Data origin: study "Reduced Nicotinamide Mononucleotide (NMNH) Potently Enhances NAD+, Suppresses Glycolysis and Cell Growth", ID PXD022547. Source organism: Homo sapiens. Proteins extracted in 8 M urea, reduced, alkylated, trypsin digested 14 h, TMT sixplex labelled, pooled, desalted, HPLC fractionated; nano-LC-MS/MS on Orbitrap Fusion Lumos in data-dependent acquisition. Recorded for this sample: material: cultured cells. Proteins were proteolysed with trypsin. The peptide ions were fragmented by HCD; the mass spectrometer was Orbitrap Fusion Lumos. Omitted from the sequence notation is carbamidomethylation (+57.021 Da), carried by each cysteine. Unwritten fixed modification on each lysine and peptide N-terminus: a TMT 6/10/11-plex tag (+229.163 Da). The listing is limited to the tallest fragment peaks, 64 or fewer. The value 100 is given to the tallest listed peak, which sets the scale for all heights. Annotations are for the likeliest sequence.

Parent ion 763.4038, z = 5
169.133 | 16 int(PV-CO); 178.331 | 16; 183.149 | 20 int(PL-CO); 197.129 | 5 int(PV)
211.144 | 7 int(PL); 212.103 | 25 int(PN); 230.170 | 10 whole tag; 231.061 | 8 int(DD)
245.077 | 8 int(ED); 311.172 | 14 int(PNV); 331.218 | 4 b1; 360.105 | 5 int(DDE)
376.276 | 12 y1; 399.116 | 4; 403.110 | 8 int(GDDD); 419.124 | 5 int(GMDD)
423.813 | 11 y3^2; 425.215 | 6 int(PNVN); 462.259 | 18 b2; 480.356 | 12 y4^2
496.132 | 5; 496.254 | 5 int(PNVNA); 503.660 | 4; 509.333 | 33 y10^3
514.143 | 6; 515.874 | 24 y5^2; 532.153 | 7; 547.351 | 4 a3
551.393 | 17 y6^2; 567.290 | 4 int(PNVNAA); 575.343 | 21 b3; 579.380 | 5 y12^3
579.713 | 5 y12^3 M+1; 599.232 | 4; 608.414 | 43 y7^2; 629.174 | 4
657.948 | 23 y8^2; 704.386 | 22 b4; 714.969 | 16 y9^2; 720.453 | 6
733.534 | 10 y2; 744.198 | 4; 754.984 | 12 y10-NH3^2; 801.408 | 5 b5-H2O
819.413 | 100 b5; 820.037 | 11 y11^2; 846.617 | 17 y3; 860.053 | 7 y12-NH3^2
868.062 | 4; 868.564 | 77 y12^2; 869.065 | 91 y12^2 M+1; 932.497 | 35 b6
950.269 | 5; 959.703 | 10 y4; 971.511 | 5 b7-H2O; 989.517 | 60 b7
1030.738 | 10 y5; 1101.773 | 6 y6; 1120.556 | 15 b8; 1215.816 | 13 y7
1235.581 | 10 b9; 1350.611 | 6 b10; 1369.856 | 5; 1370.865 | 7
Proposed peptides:
- TMLEDLGMDDEGDDDPVPLPNVNAAILKK [0.99]
Modifications: only the fixed ones | Error: -0.2 ppm | Explained intensity: 92% | Cleavages seen: 22 of 28 | Measured neutral mass: 3811.983 Da | Residues whose order the peaks leave open: E11-V17